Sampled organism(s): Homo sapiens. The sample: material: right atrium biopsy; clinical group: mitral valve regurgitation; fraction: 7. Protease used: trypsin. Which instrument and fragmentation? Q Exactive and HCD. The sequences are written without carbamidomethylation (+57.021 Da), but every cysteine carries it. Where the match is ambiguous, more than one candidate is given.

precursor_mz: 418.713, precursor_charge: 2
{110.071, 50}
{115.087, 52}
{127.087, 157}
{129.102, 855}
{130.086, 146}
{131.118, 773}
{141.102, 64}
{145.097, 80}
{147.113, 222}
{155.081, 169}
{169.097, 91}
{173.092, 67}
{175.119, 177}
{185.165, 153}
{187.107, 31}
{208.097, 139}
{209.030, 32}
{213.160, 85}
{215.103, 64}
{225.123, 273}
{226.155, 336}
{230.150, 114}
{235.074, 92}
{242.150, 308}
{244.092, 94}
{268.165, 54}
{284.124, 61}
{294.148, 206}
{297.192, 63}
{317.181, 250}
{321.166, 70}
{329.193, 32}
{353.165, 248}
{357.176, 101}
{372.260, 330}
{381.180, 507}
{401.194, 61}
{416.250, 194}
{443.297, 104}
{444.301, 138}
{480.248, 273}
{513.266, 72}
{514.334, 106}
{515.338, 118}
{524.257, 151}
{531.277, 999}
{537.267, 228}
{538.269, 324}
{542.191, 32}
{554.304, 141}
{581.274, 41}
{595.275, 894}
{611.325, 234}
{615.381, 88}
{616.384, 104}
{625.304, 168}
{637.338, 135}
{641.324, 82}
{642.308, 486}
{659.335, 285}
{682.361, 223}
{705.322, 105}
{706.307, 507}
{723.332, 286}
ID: LQDVSM[Oxidation]K 99%
Elemental formula: C34H61N9O13S
Calculated monoisotopic mass: 835.4110 Da
Intensity explained: 52%
Cleavages seen: 6 of 6
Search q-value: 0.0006
From protein: Dystrophin (DMD, P11532)
Location: 1451-1457
Species: Homo sapiens
Measured neutral mass: 835.411 Da
Fragment ions: 129.102 [y1-H2O+] | 130.086 [y1-NH3+] | 147.113 [y1+] | 225.123 [b2-NH3+] | 230.150 [y2-CH4SO+] | 242.150 [b2+] | 294.148 [y2+] | 317.181 [y3-CH4SO+] | 353.165 [y6-H2O++] | 357.176 [b3+] | 381.180 [y3+] | 416.250 [y4-CH4SO+] | 480.248 [y4+] | 531.277 [y5-CH4SO+] | 595.275 [y5+] | 659.335 [y6-CH4SO+] | 705.322 [y6-H2O+] | 706.307 [y6-NH3+] | 723.332 [y6+]